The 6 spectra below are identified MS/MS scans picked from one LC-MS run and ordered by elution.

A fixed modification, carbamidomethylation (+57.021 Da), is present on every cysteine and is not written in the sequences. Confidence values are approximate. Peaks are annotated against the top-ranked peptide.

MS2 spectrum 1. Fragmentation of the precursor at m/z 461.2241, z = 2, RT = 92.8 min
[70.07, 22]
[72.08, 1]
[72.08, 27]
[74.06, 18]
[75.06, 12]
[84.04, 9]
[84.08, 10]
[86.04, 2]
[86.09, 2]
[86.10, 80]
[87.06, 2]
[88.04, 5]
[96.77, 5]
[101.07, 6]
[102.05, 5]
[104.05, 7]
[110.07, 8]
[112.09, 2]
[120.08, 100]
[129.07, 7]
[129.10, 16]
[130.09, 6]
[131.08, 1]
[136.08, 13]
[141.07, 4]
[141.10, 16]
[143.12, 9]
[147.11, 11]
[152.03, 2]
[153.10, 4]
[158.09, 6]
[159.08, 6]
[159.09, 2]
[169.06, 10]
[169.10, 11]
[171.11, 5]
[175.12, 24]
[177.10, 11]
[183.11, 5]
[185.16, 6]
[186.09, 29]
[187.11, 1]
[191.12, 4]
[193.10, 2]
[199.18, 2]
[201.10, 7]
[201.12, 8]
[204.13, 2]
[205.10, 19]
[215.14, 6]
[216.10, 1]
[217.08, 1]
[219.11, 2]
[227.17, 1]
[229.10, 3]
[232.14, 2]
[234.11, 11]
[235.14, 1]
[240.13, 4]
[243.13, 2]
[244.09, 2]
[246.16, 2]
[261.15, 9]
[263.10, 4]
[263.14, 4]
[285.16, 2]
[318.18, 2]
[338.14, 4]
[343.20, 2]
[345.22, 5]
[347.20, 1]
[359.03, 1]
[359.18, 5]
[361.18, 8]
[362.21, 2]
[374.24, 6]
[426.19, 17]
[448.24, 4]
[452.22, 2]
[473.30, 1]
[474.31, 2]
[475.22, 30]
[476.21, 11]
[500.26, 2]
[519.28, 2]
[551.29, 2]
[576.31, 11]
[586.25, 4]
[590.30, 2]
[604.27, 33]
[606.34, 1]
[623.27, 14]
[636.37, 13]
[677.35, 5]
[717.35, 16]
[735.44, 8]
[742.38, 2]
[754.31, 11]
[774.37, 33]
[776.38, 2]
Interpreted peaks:
  175.12 y1
  475.22 y4
  604.27 y5
  717.35 y6
  359.18 y6++
  774.37 y7
  205.10 b2
  318.18 b3
  158.09 y1-NH3
  586.25 y5-H2O
  177.10 a2
  143.12 int(GL-CO)
  171.11 int(GL)
  215.14 int(LE-CO)
  216.10 int(NE-CO)
  243.13 int(LE)
  244.09 int(NE)
  84.04 imm E-H2O
  86.10 imm L/I
  87.06 imm N
  102.05 imm E
  112.09 imm R-NH3
  120.08 imm F
Peptide candidates: {"FGLEGNER": "probable"}

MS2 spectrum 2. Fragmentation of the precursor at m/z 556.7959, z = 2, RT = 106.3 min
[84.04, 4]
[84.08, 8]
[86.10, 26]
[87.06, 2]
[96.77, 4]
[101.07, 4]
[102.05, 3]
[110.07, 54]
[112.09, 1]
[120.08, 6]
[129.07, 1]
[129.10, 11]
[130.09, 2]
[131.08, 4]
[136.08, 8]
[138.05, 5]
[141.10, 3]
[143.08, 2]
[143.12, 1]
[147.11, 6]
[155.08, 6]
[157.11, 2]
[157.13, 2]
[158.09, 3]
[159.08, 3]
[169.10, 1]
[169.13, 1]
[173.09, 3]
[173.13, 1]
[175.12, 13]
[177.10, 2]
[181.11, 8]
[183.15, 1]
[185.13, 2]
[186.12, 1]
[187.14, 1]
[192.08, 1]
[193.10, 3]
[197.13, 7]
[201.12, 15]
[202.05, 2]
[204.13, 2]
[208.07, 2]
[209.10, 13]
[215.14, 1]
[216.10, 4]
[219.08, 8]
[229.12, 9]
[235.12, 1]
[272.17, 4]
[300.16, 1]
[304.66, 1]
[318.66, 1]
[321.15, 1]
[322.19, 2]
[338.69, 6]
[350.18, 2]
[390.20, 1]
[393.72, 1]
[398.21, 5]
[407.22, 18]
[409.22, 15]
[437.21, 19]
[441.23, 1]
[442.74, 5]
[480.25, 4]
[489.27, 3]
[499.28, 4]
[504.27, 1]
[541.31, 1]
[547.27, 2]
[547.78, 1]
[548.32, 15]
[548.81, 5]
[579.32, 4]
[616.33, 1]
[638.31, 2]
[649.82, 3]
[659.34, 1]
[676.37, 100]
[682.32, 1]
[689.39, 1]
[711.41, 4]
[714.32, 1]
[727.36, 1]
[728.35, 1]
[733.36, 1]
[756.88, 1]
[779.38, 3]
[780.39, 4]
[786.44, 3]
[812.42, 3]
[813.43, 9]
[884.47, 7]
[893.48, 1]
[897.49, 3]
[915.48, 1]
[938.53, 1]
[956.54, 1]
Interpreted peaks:
  175.12 y1
  480.25 y4
  579.32 y5
  676.37 y6
  338.69 y6++
  813.43 y7
  407.22 y7++
  884.47 y8
  442.74 y8++
  499.28 y9++
  229.12 b2
  300.16 b3
  437.21 b4
  780.39 b7
  441.23 b8++
  157.11 y1-H2O
  158.09 y1-NH3
  659.34 y6-NH3
  398.21 y7-H2O++
  201.12 a2
  409.22 a4
  547.78 precursor-H2O++
  131.08 int(TG-CO)
  157.13 int(IA-CO)
  159.08 int(TG)
  169.13 int(PV-CO)
  181.11 int(AH-CO)
  185.13 int(IA)
  197.13 int(PV)
  209.10 int(AH)
  235.12 int(HP)
  322.19 int(IAH)
  86.10 imm L/I
  110.07 imm H
  112.09 imm R-NH3
  120.08 imm F
Peptide candidates: {"DIAHPVFTGR": "secure"}

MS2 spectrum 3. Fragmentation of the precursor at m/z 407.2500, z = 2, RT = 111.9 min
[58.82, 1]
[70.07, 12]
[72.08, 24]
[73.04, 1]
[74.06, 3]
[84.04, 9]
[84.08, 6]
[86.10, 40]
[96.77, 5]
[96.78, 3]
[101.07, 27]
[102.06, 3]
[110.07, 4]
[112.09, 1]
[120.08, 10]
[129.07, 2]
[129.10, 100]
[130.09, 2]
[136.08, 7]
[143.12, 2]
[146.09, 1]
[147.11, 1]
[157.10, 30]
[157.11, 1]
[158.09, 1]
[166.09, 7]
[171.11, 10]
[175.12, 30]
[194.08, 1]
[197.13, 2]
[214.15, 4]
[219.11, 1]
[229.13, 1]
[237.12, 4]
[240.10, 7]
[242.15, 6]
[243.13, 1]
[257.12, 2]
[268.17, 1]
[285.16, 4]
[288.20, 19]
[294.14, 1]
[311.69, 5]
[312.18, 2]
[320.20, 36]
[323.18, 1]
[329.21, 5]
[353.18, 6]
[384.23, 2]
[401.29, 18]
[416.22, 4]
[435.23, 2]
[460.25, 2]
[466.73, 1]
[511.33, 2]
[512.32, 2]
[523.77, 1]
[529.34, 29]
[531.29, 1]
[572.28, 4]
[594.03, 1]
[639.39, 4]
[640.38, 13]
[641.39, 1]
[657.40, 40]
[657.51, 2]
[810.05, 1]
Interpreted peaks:
  175.12 y1
  288.20 y2
  401.29 y3
  529.34 y4
  657.40 y5
  329.21 y5++
  157.10 b2
  285.16 b3
  157.11 y1-H2O
  158.09 y1-NH3
  511.33 y4-H2O
  512.32 y4-NH3
  640.38 y5-NH3
  129.10 a2
  214.15 int(QL-CO)
  229.13 int(QQ-CO)
  242.15 int(QL)
  257.12 int(QQ)
  72.08 imm V
  84.04 imm Q-NH3
  86.10 imm L/I
  101.07 imm Q
  112.09 imm R-NH3
Peptide candidates: {"GVQQLLR": "secure"}

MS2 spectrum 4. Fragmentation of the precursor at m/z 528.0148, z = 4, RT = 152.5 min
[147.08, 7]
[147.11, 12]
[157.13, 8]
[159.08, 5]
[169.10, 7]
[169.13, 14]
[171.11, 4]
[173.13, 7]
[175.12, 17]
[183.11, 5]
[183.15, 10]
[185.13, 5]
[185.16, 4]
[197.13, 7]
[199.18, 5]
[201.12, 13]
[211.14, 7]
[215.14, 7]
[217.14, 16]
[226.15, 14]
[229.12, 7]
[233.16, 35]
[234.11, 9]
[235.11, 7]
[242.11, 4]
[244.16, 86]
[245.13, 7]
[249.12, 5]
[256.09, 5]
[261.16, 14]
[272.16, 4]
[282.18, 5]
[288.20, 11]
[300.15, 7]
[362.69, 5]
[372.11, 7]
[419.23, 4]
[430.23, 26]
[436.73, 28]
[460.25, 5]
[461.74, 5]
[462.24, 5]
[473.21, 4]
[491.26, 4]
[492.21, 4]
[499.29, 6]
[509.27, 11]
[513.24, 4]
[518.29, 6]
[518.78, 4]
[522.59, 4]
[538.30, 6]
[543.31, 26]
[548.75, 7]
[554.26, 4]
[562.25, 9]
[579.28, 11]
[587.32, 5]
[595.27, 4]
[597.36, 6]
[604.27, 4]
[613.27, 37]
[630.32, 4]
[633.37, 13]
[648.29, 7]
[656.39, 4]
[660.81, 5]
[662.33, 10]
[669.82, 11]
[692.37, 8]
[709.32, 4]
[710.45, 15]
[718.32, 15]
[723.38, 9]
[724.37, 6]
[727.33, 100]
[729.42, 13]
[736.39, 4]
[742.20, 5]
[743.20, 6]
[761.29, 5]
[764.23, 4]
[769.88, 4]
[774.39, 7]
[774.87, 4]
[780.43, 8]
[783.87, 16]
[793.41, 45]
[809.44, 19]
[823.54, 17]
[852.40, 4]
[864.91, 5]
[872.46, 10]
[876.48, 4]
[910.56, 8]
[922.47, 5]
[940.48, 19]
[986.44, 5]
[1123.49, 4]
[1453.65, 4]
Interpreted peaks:
  147.11 y1
  244.16 y2
  430.23 y4
  543.31 y5
  272.16 y5++
  656.39 y6
  159.08 b2
  492.21 b9++
  548.75 b10++
  613.27 b11++
  669.82 b12++
  1453.65 b13
  727.33 b13++
  783.87 b14++
  226.15 y2-H2O
  242.11 b3-H2O
  604.27 b11-H2O++
  660.81 b12-H2O++
  718.32 b13-H2O++
  774.87 b14-H2O++
  300.15 int(LAD)
Peptide candidates: {"GTTAHEDRDLELDLLADPK": "secure"}
Likely also present: IFTILM[Oxidation]GDK (2+, m/z 527.28): b2 261.16, y5 579.28, y6 692.37, y7 793.41, y8 940.48

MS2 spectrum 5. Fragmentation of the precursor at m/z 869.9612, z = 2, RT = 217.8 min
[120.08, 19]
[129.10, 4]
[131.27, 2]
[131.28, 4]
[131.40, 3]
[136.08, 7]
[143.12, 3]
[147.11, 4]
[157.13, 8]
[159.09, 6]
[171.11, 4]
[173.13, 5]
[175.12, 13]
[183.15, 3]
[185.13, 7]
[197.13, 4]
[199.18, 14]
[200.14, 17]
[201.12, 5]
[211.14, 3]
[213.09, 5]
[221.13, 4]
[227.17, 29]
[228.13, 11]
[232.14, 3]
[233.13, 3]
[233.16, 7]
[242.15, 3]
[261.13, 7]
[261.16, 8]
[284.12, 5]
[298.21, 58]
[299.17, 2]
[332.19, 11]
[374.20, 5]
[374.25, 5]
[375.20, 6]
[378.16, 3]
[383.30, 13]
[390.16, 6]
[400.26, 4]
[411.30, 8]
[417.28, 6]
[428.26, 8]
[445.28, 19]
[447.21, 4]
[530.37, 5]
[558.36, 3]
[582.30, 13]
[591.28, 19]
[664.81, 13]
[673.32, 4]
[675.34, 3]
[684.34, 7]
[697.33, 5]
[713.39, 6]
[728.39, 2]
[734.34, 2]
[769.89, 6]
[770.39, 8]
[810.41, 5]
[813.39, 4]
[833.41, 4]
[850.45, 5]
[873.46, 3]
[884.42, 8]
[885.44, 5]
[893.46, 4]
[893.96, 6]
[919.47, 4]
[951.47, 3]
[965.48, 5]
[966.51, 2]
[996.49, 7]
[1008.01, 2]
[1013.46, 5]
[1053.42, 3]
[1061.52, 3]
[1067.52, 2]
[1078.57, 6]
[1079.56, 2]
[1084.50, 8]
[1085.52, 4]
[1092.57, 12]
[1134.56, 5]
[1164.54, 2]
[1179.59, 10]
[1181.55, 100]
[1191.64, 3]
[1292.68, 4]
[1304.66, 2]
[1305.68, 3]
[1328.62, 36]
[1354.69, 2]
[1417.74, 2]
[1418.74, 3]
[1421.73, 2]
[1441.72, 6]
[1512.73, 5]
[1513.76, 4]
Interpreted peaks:
  175.12 y1
  684.34 y5
  813.39 y6
  884.42 y7
  1013.46 y8
  1084.50 y9
  1181.55 y10
  591.28 y10++
  1328.62 y11
  664.81 y11++
  1441.72 y12
  1512.73 y13
  227.17 b2
  298.21 b3
  411.30 b4
  558.36 b5
  1164.54 y10-NH3
  1418.74 b13-H2O
  199.18 a2
  383.30 a4
  530.37 a5
  157.13 int(LA-CO)
  185.13 int(LA)
  233.16 int(IF-CO)
  261.16 int(IF)
  332.19 int(AIF)
  445.28 int(LAIF)
  120.08 imm F
  136.08 imm Y
Peptide candidates: {"ILAIFPAEAEFYAQR": "secure"}

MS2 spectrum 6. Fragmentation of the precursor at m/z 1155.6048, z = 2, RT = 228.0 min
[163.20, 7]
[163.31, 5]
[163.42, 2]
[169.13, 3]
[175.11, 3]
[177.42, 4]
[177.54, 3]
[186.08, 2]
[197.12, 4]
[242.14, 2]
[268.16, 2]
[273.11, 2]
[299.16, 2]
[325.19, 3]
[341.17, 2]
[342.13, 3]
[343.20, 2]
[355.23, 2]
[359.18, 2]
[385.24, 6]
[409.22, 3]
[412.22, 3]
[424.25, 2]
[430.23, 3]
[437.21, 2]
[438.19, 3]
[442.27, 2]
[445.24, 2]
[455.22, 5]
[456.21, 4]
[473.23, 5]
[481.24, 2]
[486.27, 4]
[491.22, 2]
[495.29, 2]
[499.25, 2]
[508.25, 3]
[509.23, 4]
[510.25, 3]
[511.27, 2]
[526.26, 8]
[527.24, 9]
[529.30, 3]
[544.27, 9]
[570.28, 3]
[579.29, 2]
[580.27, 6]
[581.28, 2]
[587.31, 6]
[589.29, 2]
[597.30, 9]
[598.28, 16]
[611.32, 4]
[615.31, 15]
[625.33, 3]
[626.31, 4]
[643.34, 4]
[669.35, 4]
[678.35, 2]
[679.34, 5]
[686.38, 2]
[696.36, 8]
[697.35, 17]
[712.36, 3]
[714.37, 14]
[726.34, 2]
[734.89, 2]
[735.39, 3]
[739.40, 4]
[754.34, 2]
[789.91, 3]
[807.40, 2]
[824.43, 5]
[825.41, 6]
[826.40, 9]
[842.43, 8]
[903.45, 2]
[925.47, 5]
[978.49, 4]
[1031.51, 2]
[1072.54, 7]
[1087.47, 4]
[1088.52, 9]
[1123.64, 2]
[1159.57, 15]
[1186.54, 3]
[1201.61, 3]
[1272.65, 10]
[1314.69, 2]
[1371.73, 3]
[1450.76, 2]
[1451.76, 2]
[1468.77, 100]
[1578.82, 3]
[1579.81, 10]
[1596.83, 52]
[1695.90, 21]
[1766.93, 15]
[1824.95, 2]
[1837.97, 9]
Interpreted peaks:
  409.22 y3
  611.32 y5
  712.36 y6
  826.40 y7
  925.47 y8
  1072.54 y9
  1159.57 y10
  1272.65 y11
  1371.73 y12
  1468.77 y13
  734.89 y13++
  1596.83 y14
  1695.90 y15
  1766.93 y16
  1837.97 y17
  473.23 b5
  544.27 b6
  615.31 b7
  714.37 b8
  842.43 b9
  1450.76 y13-H2O
  1451.76 y13-NH3
  1578.82 y14-H2O
  1579.81 y14-NH3
  789.91 y14-H2O++
  455.22 b5-H2O
  456.21 b5-NH3
  526.26 b6-H2O
  527.24 b6-NH3
  597.30 b7-H2O
  598.28 b7-NH3
  696.36 b8-H2O
  697.35 b8-NH3
  824.43 b9-H2O
  825.41 b9-NH3
  445.24 a5
  587.31 a7
  686.38 a8
  325.19 int(VQP)
  343.20 int(SLAA)
  355.23 int(LAAV)
  424.25 int(VQPV)
  735.39 y13++ iso1
Peptide candidates: {"ANSSLAAVQPVLSFVNTTTSFR": "secure"}

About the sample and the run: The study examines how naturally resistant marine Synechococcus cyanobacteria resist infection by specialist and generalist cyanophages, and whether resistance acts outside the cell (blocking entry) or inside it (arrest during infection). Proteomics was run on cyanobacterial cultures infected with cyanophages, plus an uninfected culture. Recorded for this sample: organism: Synechococcus; treatment: cyanophage infection. Proteins were cut into peptides with trypsin. Measured on Q Exactive (HCD).